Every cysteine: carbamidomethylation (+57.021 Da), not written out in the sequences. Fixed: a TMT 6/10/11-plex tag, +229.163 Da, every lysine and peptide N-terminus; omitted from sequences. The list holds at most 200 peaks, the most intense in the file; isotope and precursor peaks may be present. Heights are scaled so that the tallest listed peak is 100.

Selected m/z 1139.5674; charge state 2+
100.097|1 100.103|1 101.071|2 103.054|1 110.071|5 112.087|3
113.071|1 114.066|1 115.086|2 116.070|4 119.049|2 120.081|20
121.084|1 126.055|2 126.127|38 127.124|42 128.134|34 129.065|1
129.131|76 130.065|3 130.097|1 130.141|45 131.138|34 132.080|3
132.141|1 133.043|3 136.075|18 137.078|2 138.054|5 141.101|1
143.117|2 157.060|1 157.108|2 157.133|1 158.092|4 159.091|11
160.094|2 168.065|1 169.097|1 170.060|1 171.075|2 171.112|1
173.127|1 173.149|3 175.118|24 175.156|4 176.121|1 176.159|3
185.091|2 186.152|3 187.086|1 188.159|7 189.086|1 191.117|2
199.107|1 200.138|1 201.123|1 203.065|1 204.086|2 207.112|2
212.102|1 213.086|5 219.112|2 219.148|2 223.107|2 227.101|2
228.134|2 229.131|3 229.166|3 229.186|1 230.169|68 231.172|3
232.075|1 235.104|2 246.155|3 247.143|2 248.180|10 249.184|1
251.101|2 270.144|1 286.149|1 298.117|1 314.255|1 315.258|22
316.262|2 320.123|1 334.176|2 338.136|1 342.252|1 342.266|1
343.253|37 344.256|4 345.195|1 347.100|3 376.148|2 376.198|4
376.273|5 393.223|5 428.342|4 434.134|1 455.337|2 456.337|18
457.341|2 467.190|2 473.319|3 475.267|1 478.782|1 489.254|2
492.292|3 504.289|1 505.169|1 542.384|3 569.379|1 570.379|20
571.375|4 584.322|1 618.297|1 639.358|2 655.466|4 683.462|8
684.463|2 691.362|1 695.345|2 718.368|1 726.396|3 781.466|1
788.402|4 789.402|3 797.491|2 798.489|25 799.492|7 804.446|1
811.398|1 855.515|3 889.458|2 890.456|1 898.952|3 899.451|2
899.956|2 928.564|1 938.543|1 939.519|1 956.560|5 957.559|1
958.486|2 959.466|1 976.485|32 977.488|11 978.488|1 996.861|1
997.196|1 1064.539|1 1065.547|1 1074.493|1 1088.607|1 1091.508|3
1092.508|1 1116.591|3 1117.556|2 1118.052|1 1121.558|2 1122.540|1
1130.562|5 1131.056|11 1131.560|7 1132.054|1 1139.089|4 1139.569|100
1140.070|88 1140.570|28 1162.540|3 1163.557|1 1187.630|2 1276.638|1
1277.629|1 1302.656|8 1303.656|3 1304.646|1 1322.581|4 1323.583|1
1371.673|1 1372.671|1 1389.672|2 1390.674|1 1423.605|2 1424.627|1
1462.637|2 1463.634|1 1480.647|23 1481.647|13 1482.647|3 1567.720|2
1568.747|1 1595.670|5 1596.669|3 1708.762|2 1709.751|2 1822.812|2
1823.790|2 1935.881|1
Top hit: LLNLDGTCADSYSFVFAR (high)
PTMs: only the fixed ones | Calculated mass: 2277.1303 Da | Share of listed intensity explained: 84% | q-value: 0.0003 | Measured neutral mass: 2277.120 Da
What each peak is:
| m/z | ion |
|---|---|
| 1139.569 | precursor 2+ |
| 1140.070 | precursor 2+ isotope |
| 129.131 | reporter ion |
| 230.169 | tag ion |
| 130.141 | reporter ion |
| 127.124 | reporter ion |
| 126.127 | reporter ion |
| 343.253 | b1 |
| 131.138 | reporter ion |
| 128.134 | reporter ion |
| 976.485 | y8 |
| 1140.570 | precursor 2+ 2nd isotope |
| 798.489 | b5 |
| 175.118 | y1 |
| 1480.647 | y13 |
| 315.258 | a1 |
| 120.081 | immonium F |
| 570.379 | b3 |
| 456.337 | b2 |
| 136.075 | immonium Y |
| 1481.647 | y13 isotope |
| 977.488 | y8 isotope |
| 1131.056 | precursor-NH3 2+ |
| 1302.656 | b10 |
| 683.462 | b4 |
| 799.492 | b5 isotope |
| 1131.560 | precursor-NH3 2+ isotope |
| 1130.562 | precursor-H2O 2+ |
| 393.223 | y3 |
| 956.560 | b7 |
| 1595.670 | y14 |
| 158.092 | y1-NH3 |
| 655.466 | a4 |
| 428.342 | a2 |
| 376.198 | y3-NH3 |
| 344.256 | b1 isotope |
| 1322.581 | y11 |
| 231.172 | tag ion isotope |
| 855.515 | b6 |
| 1303.656 | b10 isotope |
| 1596.669 | y14 isotope |
| 1091.508 | y9 |
| 229.131 | y2-NH3 |
| 542.384 | a3 |
| 112.087 | immonium R-NH3 |
| 726.396 | y6 |
| 133.043 | immonium C(cam) |
| 246.155 | y2 |
| 347.100 | int(CAD) |
| 1482.647 | y13 2nd isotope |
| 1116.591 | b8 |
| 492.292 | y4 |
| 1162.540 | y10 |
| 457.341 | b2 isotope |
| 1822.812 | y16 |
| 1187.630 | b9 |
| 228.134 | int(LN) |
| 1462.637 | y13-H2O |
| 1389.672 | b11 |
| 639.358 | y5 |
| 251.101 | int(SY) |
| 889.458 | y7 |
| 219.148 | int(FV-CO) |
| 247.143 | int(FV) |
| 1423.605 | y12 |
| 334.176 | int(SFV) |
| 316.262 | a1 isotope |
| 219.112 | int(FA) |
| 157.108 | y1-H2O |
| 1708.762 | y15 |
| 1709.751 | y15 isotope |
| 137.078 | immonium Y isotope |
| 958.486 | y8-H2O |
| 223.107 | int(SY-CO) |
| 684.463 | b4 isotope |
| 191.117 | int(FA-CO) |
| 1323.583 | y11 isotope |
| 957.559 | b7 isotope |
| 320.123 | int(SYS-H2O) |
| 781.466 | b5-NH3 |
| 1132.054 | precursor-NH3 2+ 2nd isotope |
| 890.456 | y7 isotope |
| 132.141 | reporter ion isotope |
| 121.084 | immonium F isotope |
| 1371.673 | b11-H2O |
| 978.488 | y8 2nd isotope |
| 1463.634 | y13-H2O isotope |
| 434.134 | int(DGTC) |
| 1074.493 | y9-NH3 |
| 928.564 | a7 |
| 200.138 | int(LN-CO) |
| 1390.674 | b11 isotope |
| 1092.508 | y9 isotope |
| 203.065 | int(DS) |
| 338.136 | int(SYS) |
| 1935.881 | y17 |
| 1372.671 | b11-H2O isotope |
| 232.075 | int(CA) |
| 176.121 | y1 isotope |
| 959.466 | y8-NH3 |
| 939.519 | b7-NH3 |
| 475.267 | y4-NH3 |
| 938.543 | b7-H2O |

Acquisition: The sample comes from Bos taurus. Peptides were produced with trypsin as the protease. The spectra were recorded on Q Exactive.